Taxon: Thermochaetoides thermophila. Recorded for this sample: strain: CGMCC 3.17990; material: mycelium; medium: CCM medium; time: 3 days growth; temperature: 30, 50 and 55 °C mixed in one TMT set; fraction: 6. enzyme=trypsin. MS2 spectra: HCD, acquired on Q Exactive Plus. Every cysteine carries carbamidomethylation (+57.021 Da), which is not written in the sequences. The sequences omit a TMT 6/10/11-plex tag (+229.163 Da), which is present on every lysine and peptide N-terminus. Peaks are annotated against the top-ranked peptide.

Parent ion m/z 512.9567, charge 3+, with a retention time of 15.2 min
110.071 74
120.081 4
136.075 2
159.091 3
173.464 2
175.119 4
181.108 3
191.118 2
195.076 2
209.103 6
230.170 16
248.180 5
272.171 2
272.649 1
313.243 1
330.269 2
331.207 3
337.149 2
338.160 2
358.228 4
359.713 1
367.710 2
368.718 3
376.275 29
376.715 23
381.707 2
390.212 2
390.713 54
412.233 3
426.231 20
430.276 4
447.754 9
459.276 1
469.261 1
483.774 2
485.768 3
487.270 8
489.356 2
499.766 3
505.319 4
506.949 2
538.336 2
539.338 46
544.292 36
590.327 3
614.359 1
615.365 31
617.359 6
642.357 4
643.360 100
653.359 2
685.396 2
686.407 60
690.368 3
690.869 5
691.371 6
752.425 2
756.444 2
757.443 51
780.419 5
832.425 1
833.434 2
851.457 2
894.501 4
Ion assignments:
| m/z | ion |
|---|---|
| 376.275 | y1 |
| 539.338 | y2 |
| 686.407 | y3 |
| 757.443 | y4 |
| 894.501 | y5 |
| 447.754 | y5^2 |
| 358.228 | b1 |
| 487.270 | b2 |
| 544.292 | b3 |
| 643.360 | b4 |
| 780.419 | b5 |
| 390.713 | b5^2 |
| 851.457 | b6 |
| 426.231 | b6^2 |
| 499.766 | b7^2 |
| 469.261 | b2-H2O |
| 381.707 | b5-H2O^2 |
| 459.276 | a2 |
| 615.365 | a4 |
| 752.425 | a5 |
| 506.949 | prec-H2O^3 |
| 181.108 | int HA-CO |
| 209.103 | int HA |
| 110.071 | H immonium |
| 120.081 | F immonium |
| 136.075 | Y immonium |
| 230.170 | intact tag |
Match: QEGVHAFYK (99%)
Modifications: only the fixed ones | Formula: C66[13C]8H111N15[15N]2O18 | Calculated monoisotopic mass: 1535.8502 Da | Error: -1.3 ppm | Intensity explained: 83% | Cleavages seen: 8 of 8 | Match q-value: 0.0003 | Protein: Putative mitochondrial succinate-fumarate transporter protein (CTHT_0021790, G0S3M5) | Position in protein: 272-280 | Species: Chaetomium thermophilum | Order taken from the database: none